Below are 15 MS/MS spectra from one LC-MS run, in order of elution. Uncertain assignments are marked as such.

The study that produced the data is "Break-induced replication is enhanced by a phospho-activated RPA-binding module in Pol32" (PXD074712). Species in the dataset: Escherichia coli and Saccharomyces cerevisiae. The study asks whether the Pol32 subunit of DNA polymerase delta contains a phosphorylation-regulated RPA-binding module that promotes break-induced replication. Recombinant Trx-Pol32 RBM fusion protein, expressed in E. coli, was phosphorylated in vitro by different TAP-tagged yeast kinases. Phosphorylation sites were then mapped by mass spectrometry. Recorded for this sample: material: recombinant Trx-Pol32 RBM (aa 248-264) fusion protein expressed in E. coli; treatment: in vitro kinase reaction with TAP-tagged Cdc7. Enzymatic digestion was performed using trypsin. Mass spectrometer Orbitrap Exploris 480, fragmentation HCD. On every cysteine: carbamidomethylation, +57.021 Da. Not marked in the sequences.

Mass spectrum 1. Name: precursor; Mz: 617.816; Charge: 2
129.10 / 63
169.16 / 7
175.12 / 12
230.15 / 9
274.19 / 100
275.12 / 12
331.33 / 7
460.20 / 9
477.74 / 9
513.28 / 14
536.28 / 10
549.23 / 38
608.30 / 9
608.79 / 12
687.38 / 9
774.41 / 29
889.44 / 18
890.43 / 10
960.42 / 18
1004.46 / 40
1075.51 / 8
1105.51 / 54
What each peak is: y2 274.19, y10 1105.51, y9 1004.46, y7 774.41, y8 889.44, b9 960.42, prec-NH3++ 608.79, y1 175.12, y6 687.38, prec-H2O++ 608.30, b2 230.15, b4 460.20
Best hit: KTDDSAVQDVR as its M+1 isotope - 90%

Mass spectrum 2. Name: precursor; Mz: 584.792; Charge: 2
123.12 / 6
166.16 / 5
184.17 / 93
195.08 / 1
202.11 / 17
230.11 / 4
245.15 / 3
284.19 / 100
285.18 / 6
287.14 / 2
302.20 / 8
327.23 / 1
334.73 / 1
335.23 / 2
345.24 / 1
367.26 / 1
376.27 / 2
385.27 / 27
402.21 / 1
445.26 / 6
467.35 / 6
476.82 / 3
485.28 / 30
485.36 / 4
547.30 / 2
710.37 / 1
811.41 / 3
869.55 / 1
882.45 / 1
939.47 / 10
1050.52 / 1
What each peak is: y8 939.47, b2 230.11, y6 811.41, b3 287.14, y4 547.30, y5 710.37, y7 882.45, y9-NH3 1050.52
Best hit: TQGATYLQMR - 90%

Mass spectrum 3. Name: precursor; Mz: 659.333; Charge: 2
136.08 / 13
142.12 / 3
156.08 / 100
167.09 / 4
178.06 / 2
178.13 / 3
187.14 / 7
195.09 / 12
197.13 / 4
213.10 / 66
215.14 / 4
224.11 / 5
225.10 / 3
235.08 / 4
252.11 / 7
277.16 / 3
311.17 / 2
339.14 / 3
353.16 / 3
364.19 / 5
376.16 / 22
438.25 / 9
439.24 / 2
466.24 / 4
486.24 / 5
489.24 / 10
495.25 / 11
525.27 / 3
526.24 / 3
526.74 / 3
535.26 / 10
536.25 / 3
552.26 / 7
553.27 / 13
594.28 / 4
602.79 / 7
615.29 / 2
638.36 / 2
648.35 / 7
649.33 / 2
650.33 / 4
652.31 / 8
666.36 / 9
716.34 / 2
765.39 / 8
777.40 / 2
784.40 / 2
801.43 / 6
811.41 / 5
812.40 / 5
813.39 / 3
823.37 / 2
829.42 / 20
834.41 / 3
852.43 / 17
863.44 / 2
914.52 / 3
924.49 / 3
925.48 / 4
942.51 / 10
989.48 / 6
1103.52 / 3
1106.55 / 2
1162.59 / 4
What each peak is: y1 156.08, y2 213.10, y3 376.16, b7 829.42, y7 852.43, b5 553.27, imm(Y) 136.08, y2-H2O 195.09, y8++ 495.25, y4 489.24, b8 942.51, b5-H2O 535.26, b6 666.36, a4 438.25, y6 765.39, y5 652.31, internal NH 252.11, y10++ 602.79, y9++ 552.26, a2 187.14, b6-H2O 648.35, a7 801.43, y8 989.48, b7-NH3 812.40, internal SLY 364.19, b7-H2O 811.41, internal NH-CO 224.11, y8-H2O++ 486.24, b10 1162.59, b4 466.24, y10-NH3++ 594.28, b2-H2O 197.13, b8-NH3 925.48, b2 215.14, prec-H2O++ 650.33, internal TNH 353.16, internal HS 225.10, internal LY 277.16, b5-NH3 536.25, y7-H2O 834.41, b8-H2O 924.49, y9 1103.52, internal NHS 339.14, a5 525.27, a6 638.36, b3-H2O 311.17, b6-NH3 649.33
Best hit: LTNHSLYLYGH - 99%

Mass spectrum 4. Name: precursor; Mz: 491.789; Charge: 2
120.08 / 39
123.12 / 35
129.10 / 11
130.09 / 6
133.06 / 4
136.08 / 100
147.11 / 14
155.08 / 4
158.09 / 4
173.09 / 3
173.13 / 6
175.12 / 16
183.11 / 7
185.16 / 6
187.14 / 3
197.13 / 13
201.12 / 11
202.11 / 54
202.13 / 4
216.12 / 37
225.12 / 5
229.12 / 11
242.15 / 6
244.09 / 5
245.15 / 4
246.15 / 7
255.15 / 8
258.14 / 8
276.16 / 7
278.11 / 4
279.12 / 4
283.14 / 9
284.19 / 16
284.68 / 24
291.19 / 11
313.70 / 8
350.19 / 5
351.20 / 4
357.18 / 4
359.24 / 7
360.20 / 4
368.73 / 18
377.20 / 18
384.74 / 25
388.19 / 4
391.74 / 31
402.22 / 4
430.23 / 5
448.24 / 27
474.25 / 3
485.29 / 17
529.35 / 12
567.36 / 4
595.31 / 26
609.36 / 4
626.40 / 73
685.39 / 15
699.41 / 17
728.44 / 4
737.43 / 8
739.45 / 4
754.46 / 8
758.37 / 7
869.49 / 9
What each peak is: y6 626.40, y1 175.12, y5 529.35, b2 229.12, a2 201.12, y8 869.49, b7 737.43, y7 754.46, y6++ 313.70, y2 246.15, y3 359.24, b3 357.18, y1-NH3 158.09
Best hit: LDQPGLLAR - 99%

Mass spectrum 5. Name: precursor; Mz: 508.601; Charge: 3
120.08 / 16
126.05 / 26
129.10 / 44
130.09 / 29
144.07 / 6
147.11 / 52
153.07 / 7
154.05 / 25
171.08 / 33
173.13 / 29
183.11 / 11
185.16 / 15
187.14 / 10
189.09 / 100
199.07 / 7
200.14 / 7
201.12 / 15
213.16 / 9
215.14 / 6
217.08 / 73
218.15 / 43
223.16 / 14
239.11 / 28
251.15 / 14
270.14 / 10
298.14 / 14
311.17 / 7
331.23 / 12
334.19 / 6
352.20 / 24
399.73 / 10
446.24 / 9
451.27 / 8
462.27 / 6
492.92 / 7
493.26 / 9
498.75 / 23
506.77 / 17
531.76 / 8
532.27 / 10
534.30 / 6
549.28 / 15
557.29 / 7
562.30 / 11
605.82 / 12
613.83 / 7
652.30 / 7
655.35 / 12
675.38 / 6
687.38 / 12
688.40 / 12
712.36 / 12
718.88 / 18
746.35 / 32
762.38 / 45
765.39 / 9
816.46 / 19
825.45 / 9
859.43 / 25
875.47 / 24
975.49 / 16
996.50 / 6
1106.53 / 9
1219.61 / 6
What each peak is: y1 147.11, y7 762.38, y1-H2O 129.10, y2 218.15, a2 171.08, y1-NH3 130.09, y8 875.47, internal LTH 352.20, y13++ 718.88, y9++ 506.77, y2-NH3 201.12, b3 298.14, y3 331.23, a3 270.14, internal VLTH 451.27, b10++ 531.76, y11++ 613.83, y2-H2O 200.14, b2 199.07, y10++ 557.29, y4 462.27, internal LTH-H2O 334.19
Best hit: SE(-h2o)VLTHIGNEMLAK - 30%; S(-h2o)EVLTHIGNEMLAK - 15%

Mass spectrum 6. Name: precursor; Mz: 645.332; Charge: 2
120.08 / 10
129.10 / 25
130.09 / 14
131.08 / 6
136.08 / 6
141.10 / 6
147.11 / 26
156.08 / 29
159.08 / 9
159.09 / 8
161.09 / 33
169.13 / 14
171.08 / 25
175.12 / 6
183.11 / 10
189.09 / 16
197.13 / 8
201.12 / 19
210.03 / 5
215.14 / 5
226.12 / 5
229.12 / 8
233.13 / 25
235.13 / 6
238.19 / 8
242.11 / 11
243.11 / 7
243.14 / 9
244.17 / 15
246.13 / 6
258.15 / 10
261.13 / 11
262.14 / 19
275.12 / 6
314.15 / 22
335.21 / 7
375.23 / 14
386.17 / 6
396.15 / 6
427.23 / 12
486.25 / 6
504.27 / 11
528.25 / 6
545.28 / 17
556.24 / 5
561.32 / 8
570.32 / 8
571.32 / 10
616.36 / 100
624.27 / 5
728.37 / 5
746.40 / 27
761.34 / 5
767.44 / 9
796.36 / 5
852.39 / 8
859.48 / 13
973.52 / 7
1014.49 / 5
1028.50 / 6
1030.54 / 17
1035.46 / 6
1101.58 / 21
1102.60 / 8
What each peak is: a2 161.09, y6 746.40, y1 147.11, b2-H2O 171.08, y1-H2O 129.10, y10 1101.58, y2 262.14, y9 1030.54, b2 189.09, y1-NH3 130.09, y3 375.23, y7 859.48, b3-H2O 242.11, y4 504.27, y8 973.52, internal AGN 243.11, y4-H2O 486.25, y6-H2O 728.37
Best hit: TSAGNIELELDK - 99%

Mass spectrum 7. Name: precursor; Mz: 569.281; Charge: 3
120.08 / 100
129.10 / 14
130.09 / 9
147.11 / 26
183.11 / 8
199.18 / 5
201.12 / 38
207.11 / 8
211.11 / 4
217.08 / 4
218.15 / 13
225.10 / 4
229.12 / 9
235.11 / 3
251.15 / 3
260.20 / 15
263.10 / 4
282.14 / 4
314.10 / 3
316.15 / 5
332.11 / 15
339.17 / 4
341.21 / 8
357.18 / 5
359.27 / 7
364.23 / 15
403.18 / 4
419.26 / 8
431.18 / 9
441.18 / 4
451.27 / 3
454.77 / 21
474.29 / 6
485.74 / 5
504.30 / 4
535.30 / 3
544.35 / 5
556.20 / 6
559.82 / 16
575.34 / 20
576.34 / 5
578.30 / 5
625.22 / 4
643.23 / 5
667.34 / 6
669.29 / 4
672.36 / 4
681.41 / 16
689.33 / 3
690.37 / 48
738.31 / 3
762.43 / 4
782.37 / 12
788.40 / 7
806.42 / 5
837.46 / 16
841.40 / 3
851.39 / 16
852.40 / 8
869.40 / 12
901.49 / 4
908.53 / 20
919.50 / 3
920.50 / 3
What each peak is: imm(F) 120.08, y6 690.37, y1 147.11, y5 575.34, b8-H2O 851.39, internal TDD 332.11, b3 364.23, y2 260.20, y1-H2O 129.10, b8 869.40, b7 782.37, internal DTDV 431.18, y1-NH3 130.09, internal SF-CO 207.11, y3 359.27, y4 474.29, b6 667.34, internal TDV 316.15, a2 199.18, y6-H2O 672.36, internal TD 217.08, internal HS 225.10, internal HSTD 441.18, internal FD 263.10, internal IH 251.15, internal TDD-H2O 314.10, internal SF 235.11, b4 451.27, a8 841.40
Best hit: IIHSTDDSFDTDVLK - 75%

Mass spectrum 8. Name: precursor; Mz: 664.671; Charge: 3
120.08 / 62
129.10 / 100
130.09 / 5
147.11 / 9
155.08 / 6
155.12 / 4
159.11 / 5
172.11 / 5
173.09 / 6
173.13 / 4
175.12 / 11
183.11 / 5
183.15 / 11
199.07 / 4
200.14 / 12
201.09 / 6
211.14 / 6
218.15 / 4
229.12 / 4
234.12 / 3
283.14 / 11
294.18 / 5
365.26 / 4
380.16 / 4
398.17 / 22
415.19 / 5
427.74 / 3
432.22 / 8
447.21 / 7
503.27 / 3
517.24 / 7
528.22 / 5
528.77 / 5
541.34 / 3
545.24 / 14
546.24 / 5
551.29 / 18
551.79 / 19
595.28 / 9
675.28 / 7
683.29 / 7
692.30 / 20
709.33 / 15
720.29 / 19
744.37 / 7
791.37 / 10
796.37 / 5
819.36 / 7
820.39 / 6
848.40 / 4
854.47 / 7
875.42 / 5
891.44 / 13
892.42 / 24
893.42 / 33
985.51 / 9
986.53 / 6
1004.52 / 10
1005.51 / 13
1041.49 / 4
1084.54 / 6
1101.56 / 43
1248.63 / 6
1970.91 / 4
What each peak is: imm(F) 120.08, b10 1101.56, internal PGQD 398.17, y5-NH3 692.30, b10++ isotope 551.79, b10++ 551.29, y5 709.33, b8 891.44, b2 200.14, internal PGQ 283.14, y1 175.12, y6-NH3 791.37, y8 1004.52, y4 595.28, y3 432.22, b7 744.37, y10 1248.63, b10-NH3 1084.54, y3-NH3 415.19, internal PLT(-h2o) 294.18, b2-NH3 183.11, y14++ 848.40
Best hit: AKPGQDFFPLT(-h2o)VNYQER - 85%

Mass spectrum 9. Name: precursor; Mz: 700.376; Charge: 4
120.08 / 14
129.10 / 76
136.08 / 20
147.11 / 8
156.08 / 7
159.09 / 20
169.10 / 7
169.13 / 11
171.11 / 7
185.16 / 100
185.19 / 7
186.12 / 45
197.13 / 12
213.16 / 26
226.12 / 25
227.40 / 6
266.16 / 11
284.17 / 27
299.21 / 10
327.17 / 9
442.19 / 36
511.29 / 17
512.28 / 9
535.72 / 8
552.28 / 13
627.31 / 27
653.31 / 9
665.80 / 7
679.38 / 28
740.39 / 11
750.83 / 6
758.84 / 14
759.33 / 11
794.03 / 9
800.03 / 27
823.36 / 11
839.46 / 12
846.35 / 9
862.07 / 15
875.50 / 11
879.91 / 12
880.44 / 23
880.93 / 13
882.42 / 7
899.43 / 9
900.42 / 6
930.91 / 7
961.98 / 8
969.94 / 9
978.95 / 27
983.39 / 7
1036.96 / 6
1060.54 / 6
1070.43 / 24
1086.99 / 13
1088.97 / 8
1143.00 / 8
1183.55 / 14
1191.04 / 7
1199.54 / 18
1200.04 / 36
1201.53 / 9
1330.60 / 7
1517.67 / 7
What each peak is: y1-H2O 129.10, b7 679.38, imm(Y) 136.08, b5 511.29, imm(F) 120.08, y4 552.28, b9 875.50, y13+++ 512.28, y16++ 961.98, y1 147.11
Best hit: KPVADPAPVYPQTHLSFLANVYNQK as its M+1 isotope - 40%

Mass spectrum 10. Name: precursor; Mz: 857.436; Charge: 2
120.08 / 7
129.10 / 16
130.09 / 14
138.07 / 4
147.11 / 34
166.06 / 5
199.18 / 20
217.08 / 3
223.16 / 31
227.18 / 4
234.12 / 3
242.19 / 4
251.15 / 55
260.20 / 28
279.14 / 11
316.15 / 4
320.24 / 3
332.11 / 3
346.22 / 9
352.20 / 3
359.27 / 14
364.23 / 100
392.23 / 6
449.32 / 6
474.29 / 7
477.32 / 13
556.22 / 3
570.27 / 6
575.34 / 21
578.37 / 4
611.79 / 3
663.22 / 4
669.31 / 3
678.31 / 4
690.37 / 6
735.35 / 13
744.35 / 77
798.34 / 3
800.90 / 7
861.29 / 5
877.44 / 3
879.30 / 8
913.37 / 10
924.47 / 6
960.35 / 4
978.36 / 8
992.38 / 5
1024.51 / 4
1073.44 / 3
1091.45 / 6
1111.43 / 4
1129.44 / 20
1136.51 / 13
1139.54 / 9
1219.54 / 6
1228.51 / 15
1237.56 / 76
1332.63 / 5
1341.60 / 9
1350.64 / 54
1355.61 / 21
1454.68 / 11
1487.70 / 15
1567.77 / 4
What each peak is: b3 364.23, y13++ 744.35, y11 1237.56, internal IH 251.15, y12 1350.64, y1 147.11, internal IH-CO 223.16, y2 260.20, b12 1355.61, y5 575.34, a2 199.18, y1-H2O 129.10, y13 1487.70, y1-NH3 130.09, y3 359.27, y13-H2O++ 735.35, y10 1136.51, b4 477.32, b13 1454.68, b3-H2O 346.22, b10 1139.54, y14++ 800.90, imm(F) 120.08, y4 474.29, y6 690.37, y11-H2O 1219.54, y8 924.47, b10++ 570.27, a4 449.32, y12-H2O 1332.63, y2-H2O 242.19, b5 578.37, b2 227.18, b12++ 678.31, internal TDV 316.15, b9 1024.51, b14 1567.77, b8 877.44, internal DT 217.08, internal DTD 332.11, b11-H2O++ 611.79, internal HLT 352.20, b12-H2O++ 669.31
Best hit: IIHLTD(-h2o)DSFDTDVLK - 45%; IIHLTDD(-h2o)SFDTDVLK - 45%

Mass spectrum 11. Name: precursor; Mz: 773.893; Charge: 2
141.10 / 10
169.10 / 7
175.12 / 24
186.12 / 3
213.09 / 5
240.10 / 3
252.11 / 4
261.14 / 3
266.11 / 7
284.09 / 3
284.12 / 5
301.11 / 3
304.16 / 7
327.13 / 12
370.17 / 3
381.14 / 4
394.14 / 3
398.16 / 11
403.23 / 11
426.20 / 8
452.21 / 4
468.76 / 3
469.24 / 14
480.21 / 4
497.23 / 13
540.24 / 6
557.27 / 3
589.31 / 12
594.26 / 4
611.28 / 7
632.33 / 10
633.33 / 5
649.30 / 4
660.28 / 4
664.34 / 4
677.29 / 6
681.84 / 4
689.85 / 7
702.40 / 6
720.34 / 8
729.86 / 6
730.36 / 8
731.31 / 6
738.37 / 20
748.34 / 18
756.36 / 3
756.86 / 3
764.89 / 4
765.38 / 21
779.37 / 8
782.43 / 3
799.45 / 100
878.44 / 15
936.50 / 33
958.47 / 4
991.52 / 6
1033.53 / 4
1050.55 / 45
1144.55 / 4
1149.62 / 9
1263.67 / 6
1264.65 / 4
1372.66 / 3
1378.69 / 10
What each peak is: y6 799.45, y8 1050.55, y7 936.50, y1 175.12, prec-NH3++ 765.38, y12++ 738.37, b7 748.34, a5 469.24, b5 497.23, y4 589.31, internal PDN 327.13, y3 403.23, y11 1378.69, y10++ 632.33, a2 141.10, y9 1149.62, a7 720.34, internal PDNV 426.20, y12-NH3++ isotope 730.36, y11++ 689.85, b2 169.10, y2 304.16, b3-H2O 266.11, b6 611.28, y12-NH3++ 729.86, y10 1263.67, internal PDNVN 540.24, y5 702.40, b7-NH3 731.31, internal PD 213.09, b3 284.12, b5-NH3 480.21, internal NH 252.11, y8-NH3 1033.53, prec-H2O++ 764.89, b4-NH3 381.14, b6-NH3 594.26, b9 958.47, b10 1144.55, y7++ 468.76, b12 1372.66
Best hit: APDNVNHPLWVER - 99%

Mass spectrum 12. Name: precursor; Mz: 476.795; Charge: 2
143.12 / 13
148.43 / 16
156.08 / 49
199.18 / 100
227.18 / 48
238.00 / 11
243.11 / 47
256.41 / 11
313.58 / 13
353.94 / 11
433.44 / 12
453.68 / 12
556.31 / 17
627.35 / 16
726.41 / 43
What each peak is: a2 199.18, y1 156.08, b2 227.18, y2 243.11, y7 726.41, y5 556.31, y6 627.35
Best hit: LIVASLLSH - 99%

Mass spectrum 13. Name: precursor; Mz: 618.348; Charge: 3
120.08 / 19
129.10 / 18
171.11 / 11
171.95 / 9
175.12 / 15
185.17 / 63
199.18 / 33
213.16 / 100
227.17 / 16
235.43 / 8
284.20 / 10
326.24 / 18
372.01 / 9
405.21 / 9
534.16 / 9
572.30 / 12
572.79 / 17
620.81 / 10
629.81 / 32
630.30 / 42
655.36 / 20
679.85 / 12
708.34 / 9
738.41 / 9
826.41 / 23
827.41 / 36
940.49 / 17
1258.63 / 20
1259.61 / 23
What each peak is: b2 213.16, a2 185.17, y7 827.41, internal LI-CO 199.18, y11++ 629.81, y5 655.36, y11 1258.63, imm(F) 120.08, b3 326.24, y10++ 572.79, y8 940.49, internal LI 227.17, y1 175.12, internal LG 171.11, internal ILG 284.20, y11-H2O++ 620.81, y3 405.21
Best hit: VLILGVNGFIGN(deam)HLTER - 95%

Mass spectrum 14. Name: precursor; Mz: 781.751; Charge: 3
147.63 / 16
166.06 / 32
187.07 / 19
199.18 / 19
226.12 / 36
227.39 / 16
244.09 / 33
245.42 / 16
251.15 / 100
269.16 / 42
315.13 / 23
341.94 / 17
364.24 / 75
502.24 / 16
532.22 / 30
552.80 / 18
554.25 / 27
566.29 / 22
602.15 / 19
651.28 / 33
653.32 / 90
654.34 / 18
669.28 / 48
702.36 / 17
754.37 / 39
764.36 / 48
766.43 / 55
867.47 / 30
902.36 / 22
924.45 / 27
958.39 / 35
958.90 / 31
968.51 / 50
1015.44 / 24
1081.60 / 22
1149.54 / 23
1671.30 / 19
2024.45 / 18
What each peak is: y2-H2O 251.15, b6 653.32, y6 766.43, y8 968.51, y2 269.16, y7 867.47, b5 554.25, b9 924.45, b11 1149.54, y9 1081.60, b10-H2O++ 502.24
Best hit: SSELHVPSSPQLITTPTLWHL - 90%

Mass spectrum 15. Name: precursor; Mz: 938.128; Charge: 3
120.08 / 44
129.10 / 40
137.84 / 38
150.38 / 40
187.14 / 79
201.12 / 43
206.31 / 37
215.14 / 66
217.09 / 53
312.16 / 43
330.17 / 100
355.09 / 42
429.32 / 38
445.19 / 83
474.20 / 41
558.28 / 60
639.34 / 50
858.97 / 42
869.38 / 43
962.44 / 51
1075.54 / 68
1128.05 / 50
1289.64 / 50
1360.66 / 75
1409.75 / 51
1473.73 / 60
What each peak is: b3 330.17, internal TDLD 445.19, a2 187.14, y12 1360.66, y9 1075.54, b2 215.14, b5 558.28, y13 1473.73, y8 962.44, y11 1289.64, y5 639.34, y20++ 1128.05, b3-H2O 312.16, internal IS 201.12, y1-H2O 129.10
Best hit: LTDLDPDNAQQQLADVLEGHYISEK - 90%